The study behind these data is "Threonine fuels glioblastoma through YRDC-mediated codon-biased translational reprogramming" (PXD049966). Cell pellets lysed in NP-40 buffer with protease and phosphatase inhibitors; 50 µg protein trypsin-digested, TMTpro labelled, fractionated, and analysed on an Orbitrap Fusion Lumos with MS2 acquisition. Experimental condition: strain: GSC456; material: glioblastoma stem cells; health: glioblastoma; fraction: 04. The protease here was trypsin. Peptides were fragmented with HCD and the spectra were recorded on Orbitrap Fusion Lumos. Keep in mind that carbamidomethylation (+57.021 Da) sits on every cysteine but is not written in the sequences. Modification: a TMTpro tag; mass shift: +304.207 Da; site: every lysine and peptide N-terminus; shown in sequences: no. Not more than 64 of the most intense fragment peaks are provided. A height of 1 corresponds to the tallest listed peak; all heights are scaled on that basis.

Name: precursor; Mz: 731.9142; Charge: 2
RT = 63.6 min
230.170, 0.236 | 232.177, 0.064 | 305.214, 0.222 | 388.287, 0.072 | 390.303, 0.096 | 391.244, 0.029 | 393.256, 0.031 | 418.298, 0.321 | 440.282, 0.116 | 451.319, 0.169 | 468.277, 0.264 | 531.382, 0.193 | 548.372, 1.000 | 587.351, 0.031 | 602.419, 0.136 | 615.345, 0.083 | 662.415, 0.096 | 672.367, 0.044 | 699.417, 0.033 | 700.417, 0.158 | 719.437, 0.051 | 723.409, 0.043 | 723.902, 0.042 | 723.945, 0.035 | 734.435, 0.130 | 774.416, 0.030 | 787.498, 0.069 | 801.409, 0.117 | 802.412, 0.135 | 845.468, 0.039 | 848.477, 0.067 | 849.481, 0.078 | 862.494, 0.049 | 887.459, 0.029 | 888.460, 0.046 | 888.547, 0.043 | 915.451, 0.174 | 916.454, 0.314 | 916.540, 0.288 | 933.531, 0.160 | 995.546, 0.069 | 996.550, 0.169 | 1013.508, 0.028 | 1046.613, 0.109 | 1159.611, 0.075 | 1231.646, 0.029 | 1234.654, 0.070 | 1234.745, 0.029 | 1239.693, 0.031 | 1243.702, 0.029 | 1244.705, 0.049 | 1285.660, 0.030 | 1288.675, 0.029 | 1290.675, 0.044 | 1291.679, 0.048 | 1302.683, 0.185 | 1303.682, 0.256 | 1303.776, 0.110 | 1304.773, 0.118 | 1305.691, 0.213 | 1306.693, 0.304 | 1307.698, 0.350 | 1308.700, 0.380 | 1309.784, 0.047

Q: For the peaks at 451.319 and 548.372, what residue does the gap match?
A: A gap of 97.053 fits proline (P), residue mass 97.053.

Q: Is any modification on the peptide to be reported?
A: Negative.

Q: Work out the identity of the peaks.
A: y2+ (548.372); b1+ (468.277); cleaved tag (305.214); b5+ (915.451); y1+ (451.319); b4+ (801.409); a1+ (440.282); y3+ (662.415); b2+ (615.345); y6+ (995.546); y5+ (848.477); b3+ (672.367); a2+ (587.351); a5+ (887.459)

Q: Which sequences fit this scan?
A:
1. YFGENPK [99%]

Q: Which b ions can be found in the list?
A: b1, b2, b3, b4 and b5.

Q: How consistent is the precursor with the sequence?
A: By calculation the m/z is 731.9129, which means an error of +1.7 ppm.

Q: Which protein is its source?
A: Formin-like protein 1 (FMNL1, O95466), residues 973 to 979; number of other genes with the same peptide: 1.

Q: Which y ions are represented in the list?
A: y1, y2, y3, y5 and y6.